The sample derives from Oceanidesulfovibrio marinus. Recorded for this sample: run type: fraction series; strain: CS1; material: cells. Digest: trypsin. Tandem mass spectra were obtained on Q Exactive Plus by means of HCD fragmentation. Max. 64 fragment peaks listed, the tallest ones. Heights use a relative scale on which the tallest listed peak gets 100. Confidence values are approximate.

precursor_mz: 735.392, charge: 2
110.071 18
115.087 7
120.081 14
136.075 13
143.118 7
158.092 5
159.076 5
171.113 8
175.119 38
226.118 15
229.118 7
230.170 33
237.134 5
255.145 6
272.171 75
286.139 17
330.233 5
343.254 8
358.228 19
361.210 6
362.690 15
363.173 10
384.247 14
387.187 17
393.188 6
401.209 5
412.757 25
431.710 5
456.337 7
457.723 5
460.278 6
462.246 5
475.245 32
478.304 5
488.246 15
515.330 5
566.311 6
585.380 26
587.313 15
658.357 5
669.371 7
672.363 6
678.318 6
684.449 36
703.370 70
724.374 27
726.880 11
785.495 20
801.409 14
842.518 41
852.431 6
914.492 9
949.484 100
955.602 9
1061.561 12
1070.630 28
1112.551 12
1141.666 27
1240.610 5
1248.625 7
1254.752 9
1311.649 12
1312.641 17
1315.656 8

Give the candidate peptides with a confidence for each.
[TMT6plex]-QWQELFYAR [firm]

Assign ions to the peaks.
120.081: Imm-F
136.075: Imm-Y
158.092: y1-NH3
175.119: y1
230.170: tag ion
330.233: a1
358.228: b1
669.371: y5
672.363: b3
726.880: precursor-NH3^2
801.409: b4
914.492: b5
1061.561: b6
1112.551: y8
Probable second peptide in the scan: [TMT6plex]-LLEVTGIDAIPQHVSEPR [z=3] - y2 272.171, b2 456.337, y4 488.246, b3 585.380, y5 587.313, b4 684.449, y6 724.374, b5 785.495, b6 842.518, y7 852.431, y8 949.484, b7 955.602, b8 1070.630, b9 1141.666, y11 1248.625, b10 1254.752